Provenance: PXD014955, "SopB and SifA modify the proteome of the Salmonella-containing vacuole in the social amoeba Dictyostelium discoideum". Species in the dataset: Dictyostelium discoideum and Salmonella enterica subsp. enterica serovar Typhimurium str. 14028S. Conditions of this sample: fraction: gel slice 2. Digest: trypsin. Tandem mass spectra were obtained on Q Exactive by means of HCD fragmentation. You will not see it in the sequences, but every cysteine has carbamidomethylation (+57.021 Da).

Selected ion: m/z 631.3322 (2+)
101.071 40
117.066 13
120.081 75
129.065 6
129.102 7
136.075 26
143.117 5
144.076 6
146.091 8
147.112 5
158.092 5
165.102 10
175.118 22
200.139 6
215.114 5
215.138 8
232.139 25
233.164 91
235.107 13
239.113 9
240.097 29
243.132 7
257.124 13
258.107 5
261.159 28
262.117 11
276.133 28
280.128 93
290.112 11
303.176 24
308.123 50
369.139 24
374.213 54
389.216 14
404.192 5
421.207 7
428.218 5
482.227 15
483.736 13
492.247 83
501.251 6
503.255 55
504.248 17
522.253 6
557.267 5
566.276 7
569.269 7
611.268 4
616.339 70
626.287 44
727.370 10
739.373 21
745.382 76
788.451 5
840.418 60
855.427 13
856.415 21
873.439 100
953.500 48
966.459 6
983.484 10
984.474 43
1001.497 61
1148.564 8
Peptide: LFQQELEAAGR 99%
Formula: C55H88N16O18 | Theoretical neutral mass: 1260.6463 Da | Error: +2.8 ppm | Share of listed intensity explained: 65% | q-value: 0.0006 | Neutral mass: 1260.650 Da | Order taken from the database: none
Matched peaks:
y1	175.12
y2	232.14
y3	303.18
y4	374.21
y5	503.26
y6	616.34
y7	745.38
y8	873.44
y9	1001.50
y9^2	501.25
y10	1148.56
b2	261.16
b3	389.22
y1-NH3	158.09
y2-NH3	215.11
y7-H2O	727.37
y8-H2O	855.43
y8-NH3	856.42
y8-H2O^2	428.22
y9-H2O	983.48
y9-NH3	984.47
y9-H2O^2	492.25
y10-NH3^2	566.28
a2	233.16
int AG	129.07
int EL-CO	215.14
int QE-H2O	240.10
int EL	243.13
int QQ	257.12
int QE	258.11
int FQ	276.13
int FQQ	404.19
imm Q	101.07
imm F	120.08